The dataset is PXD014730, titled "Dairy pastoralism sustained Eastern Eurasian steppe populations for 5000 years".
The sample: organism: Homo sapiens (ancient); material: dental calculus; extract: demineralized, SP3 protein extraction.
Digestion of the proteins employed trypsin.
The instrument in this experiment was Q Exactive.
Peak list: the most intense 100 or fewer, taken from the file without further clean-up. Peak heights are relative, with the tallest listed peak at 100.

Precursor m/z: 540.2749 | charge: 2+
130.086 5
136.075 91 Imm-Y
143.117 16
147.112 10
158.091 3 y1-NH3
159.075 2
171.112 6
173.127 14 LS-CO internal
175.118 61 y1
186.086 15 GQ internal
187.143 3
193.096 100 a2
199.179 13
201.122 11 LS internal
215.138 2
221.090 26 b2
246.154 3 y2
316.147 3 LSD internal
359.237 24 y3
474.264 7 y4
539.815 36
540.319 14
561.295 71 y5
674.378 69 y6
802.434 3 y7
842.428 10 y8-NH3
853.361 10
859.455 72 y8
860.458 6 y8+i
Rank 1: GYGQLSDLAR (prob. 0.90)
Chemical formula: C46H74N14O16; Monoisotopic mass: 1078.5407 Da; Precursor mass error: -5.1 ppm; Explained intensity: 83%; Bond coverage: 8 of 9; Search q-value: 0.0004; Neutral mass: 1078.535 Da